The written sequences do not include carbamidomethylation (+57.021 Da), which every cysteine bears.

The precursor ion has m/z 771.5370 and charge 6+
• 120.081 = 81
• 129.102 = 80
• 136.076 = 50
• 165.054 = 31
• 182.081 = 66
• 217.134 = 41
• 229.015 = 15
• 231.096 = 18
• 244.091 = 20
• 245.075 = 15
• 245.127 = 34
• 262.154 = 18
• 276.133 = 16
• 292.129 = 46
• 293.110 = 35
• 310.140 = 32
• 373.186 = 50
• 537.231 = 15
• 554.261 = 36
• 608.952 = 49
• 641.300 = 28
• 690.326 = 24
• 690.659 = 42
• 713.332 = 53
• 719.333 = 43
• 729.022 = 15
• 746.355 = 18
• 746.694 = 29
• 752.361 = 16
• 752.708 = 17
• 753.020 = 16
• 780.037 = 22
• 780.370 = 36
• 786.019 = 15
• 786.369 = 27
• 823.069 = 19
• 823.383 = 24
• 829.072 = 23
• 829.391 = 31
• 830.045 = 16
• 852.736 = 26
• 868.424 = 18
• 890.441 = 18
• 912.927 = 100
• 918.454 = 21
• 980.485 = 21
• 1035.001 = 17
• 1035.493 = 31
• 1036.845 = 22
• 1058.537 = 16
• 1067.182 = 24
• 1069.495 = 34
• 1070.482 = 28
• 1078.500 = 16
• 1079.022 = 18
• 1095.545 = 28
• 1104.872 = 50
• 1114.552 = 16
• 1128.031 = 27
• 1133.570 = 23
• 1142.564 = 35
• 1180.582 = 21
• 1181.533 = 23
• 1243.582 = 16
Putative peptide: KKGYFEDRRPSANCDPFSVTEALIRTCLLNETGDEPFQY
Confidence: 90%
Could also be: none in contention
Mods: only the fixed ones
Monoisotopic mass: 4623.1799 Da
Precursor error: -0.3 ppm
Explained intensity: 66%
Cleavages seen: 16 of 38
Protein match: Glutamine synthetase (GLUL, P15104)
Location: 333-371
Neutral mass: 4623.178 Da
Explained peaks: 912.93 = b15++; 120.08 = F immonium; 129.10 = b2++; 182.08 = y1; 136.08 = Y immonium; 1104.87 = b28+++; 373.19 = int(PFQ); 608.95 = b15+++; 292.13 = y2-H2O; 719.33 = b18+++; 690.66 = b17+++ iso1; 217.13 = int(PF-CO); 554.26 = y4; 293.11 = y2-NH3; 1142.56 = b29+++; 1069.50 = b18-H2O++; 245.13 = int(PF); 310.14 = y2; 1035.49 = b17++ iso1; 641.30 = b16+++; 1128.03 = b19++; 852.74 = b22+++; 1067.18 = b27+++; 690.33 = b17+++; 1180.58 = b30+++; 244.09 = int(NE); 890.44 = b23+++; 868.42 = b7; 231.10 = int(TE); 1035.00 = b17++; 276.13 = int(FQ); 752.36 = b19+++; 1078.50 = b18++; 537.23 = y4-NH3; 245.08 = int(ED)

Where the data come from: The material is from Homo sapiens. Protease: Lys-N. MS/MS on Orbitrap Eclipse, fragmentation by HCD.